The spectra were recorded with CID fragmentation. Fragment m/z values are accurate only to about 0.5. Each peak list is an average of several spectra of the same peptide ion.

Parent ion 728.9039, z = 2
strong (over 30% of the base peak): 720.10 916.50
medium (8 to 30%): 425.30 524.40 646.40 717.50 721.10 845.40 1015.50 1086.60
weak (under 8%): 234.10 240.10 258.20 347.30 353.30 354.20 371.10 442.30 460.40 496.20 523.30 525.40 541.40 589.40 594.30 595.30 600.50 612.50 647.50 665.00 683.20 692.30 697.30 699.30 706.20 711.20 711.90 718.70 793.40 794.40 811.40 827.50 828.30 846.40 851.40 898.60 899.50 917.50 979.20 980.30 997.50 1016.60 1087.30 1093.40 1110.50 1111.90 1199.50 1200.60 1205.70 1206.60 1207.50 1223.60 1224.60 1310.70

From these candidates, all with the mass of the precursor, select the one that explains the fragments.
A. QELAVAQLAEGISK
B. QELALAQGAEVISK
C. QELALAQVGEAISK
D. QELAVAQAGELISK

Choose D, QELAVAQAGELISK. Compare the matched b and y ions: 18 for A, 15 for B, 13 for C and 23 for D.

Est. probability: 0.99
Labelled peaks:
234.10 y2
347.30 y3
460.40 y4
589.40 y5
646.40 y6
717.50 y7
845.40 y8
916.50 y9
1015.50 y10
1086.60 y11
371.10 b3
541.40 b5
612.50 b6
811.40 b8
1110.50 b11
1223.60 b12
828.30 y8-17
353.30 b3-18
354.20 b3-17
425.30 b4-17
523.30 b5-18
524.40 b5-17
594.30 b6-18
595.30 b6-17
793.40 b8-18
794.40 b8-17
1093.40 b11-17
1205.70 b12-18
1206.60 b12-17
720.10 precursor-18(2+)
525.40 b5-17 isotope
647.50 y6 isotope
846.40 y8 isotope
917.50 y9 isotope
1016.60 y10 isotope
1207.50 b12-17 isotope
1224.60 b12 isotope